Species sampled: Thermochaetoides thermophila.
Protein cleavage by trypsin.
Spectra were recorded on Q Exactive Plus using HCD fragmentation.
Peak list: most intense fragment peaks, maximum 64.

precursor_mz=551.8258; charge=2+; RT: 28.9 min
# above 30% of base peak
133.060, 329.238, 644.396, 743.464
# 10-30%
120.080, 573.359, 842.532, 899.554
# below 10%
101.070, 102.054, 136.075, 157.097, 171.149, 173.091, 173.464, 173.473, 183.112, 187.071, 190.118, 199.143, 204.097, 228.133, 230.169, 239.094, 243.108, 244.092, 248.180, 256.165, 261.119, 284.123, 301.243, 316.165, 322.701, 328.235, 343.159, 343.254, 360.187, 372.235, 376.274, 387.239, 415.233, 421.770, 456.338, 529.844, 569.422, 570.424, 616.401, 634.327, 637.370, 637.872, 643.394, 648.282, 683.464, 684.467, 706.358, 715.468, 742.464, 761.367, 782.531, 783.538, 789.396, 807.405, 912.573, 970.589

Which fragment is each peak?
133.060 y1, 204.097 y2, 261.119 y3, 360.187 y4, 329.238 b1, 573.359 b3, 644.396 b4, 743.464 b5, 842.532 b6, 899.554 b7, 970.589 b8, 187.071 y2-17, 243.108 y3-18, 244.092 y3-17, 343.159 y4-17, 301.243 a1, 616.401 a4, 715.468 a5, 157.097 internal VG, 171.149 internal VV-28, 199.143 internal VV, 228.133 internal VGA, 256.165 internal VVG, 316.165 internal PFA, 415.233 internal PFAV, 120.080 Imm-F, 230.169 tag ion

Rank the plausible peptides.
(+229.16)-VPFAVVGAN
P(correct): 99%

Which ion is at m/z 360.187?
The ion observed at m/z 360.187 is y4. It represents the last 4 residues (VGAN), charge 1+.

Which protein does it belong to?
Septin-like protein (CTHT_0032480, G0S572, Chaetomium thermophilum), residues 405 to 413.